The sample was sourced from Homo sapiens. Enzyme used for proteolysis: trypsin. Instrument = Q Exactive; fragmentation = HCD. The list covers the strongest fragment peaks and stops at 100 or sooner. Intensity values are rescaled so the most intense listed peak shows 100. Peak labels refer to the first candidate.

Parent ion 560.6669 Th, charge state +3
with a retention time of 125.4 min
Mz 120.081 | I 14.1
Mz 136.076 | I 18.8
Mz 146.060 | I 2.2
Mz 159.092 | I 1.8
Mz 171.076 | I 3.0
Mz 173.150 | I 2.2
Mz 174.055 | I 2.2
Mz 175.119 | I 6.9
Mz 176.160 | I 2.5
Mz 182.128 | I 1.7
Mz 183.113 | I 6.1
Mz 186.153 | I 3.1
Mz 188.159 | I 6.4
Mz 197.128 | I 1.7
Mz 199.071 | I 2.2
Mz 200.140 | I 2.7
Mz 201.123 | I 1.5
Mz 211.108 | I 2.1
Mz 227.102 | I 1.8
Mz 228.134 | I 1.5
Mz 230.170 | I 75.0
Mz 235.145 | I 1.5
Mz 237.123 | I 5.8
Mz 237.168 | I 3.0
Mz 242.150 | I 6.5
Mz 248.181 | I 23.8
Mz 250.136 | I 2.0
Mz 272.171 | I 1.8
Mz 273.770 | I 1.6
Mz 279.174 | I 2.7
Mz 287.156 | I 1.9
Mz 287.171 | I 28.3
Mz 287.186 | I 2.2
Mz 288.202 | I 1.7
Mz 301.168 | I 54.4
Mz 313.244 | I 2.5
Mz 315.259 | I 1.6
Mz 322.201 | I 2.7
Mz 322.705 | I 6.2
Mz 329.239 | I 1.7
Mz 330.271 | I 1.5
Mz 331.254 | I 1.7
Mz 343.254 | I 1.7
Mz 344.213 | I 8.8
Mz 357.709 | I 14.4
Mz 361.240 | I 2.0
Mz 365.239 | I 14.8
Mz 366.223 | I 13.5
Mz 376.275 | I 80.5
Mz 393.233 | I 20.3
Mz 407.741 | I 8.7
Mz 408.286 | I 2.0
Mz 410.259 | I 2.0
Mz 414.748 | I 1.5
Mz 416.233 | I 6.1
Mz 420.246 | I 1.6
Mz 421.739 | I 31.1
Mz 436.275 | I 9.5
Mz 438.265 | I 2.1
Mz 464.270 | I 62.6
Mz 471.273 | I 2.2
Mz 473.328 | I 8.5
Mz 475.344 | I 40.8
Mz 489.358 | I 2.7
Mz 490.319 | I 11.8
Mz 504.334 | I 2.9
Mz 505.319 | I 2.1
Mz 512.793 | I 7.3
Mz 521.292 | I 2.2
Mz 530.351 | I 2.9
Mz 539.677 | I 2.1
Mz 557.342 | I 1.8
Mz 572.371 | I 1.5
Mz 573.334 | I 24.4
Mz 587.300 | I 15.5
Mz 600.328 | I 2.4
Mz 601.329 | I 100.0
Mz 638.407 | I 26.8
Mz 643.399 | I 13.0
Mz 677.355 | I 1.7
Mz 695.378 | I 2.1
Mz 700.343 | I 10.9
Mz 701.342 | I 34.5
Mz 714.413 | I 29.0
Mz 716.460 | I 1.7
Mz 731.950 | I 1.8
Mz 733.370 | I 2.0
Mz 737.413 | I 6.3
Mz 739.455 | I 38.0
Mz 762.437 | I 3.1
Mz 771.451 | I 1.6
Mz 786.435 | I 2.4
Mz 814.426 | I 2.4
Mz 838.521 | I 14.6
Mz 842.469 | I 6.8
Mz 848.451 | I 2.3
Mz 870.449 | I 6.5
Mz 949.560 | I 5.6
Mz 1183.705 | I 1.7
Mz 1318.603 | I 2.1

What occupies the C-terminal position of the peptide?
It is lysine (K).

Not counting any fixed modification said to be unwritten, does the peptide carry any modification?
Yes (a TMT 6/10/11-plex tag on the N-terminus and a TMT 6/10/11-plex tag on K10).

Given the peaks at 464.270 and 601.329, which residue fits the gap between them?
Peak-to-peak difference 137.059; matches histidine (H), residue mass 137.059.

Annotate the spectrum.
376.28: y(1), 475.34: y(2), 638.41: y(3), 739.46: y(4), 838.52: y(5), 393.23: b(1), 464.27: b(2), 601.33: b(3), 301.17: b(3)²⁺, 714.41: b(4), 357.71: b(4)²⁺, 842.47: b(5), 421.74: b(5)²⁺, 471.27: b(6)²⁺, 949.56: y(6)-NH3, 512.79: b(7)-H2O²⁺, 365.24: a(1), 436.28: a(2), 573.33: a(3), 183.11: int. VT-H2O, 200.14: int. QV-CO, 201.12: int. VT, 228.13: int. QV, 242.15: int. IQ, 136.08: Imm-Y, 230.17: whole tag

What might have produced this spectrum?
{"[TMT6plex]-YAHIQVTYVK[TMT6plex]": "99%"}

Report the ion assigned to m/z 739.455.
The ion y(4) gives the peak at m/z 739.455; it corresponds to the last 4 residues (TYVK), charge 1+.

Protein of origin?
Dedicator of cytokinesis protein 11 (DOCK11, Q5JSL3), residues 1830 to 1839.

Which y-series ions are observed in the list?
y1, y2, y3, y4 and y5.

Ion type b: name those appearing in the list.
b1, b2, b3, b4, b5 and b6.